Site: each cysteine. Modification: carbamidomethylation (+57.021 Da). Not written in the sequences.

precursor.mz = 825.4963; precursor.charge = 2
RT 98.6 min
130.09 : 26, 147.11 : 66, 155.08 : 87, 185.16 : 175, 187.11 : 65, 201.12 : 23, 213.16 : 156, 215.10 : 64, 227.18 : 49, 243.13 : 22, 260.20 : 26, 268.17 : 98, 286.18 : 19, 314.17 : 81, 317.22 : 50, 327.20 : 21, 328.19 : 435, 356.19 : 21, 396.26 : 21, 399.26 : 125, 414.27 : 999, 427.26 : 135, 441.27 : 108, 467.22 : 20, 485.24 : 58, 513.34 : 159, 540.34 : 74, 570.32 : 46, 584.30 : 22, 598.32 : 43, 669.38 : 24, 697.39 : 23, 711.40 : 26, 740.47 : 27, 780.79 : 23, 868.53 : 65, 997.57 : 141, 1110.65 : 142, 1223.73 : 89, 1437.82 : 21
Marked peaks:
* 147.11 = y1
* 260.20 = y2
* 317.22 = y3
* 414.27 = y4
* 513.34 = y5
* 740.47 = y7
* 868.53 = y8
* 997.57 = y9
* 1110.65 = y10
* 1223.73 = y11
* 1437.82 = y13
* 213.16 = b2
* 328.19 = b3
* 427.26 = b4
* 540.34 = b5
* 130.09 = y1-NH3
* 396.26 = y4-H2O
* 185.16 = a2
* 399.26 = a4
* 155.08 = internal PG
* 187.11 = internal VD-CO
* 215.10 = internal VD
* 227.18 = internal LL
* 243.13 = internal LE
* 268.17 = internal PGI
* 314.17 = internal VDV
* 327.20 = internal NIV
* 356.19 = internal QNI
* 441.27 = internal DVLL
* 485.24 = internal LEQN
Possible identities:
1. IVDVLLEQNIVPGIK [99%]
Calculated monoisotopic mass: 1648.9764 Da | Intensity explained: 93% | Source protein: Fructose-bisphosphate aldolase (KK1_021898, A0A151TMM9) | Residues: 131-145 | Protein's organism: Cajanus cajan | Measured neutral mass: 1648.978 Da

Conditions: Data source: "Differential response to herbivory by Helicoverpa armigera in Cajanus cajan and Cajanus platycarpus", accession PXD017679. Sample from Cajanus cajan. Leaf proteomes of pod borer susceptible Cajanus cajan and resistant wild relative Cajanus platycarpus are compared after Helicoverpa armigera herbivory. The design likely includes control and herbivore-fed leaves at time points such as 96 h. Sample details: material: leaf. Proteolysis was carried out with trypsin. Spectra were acquired on Q Exactive HF.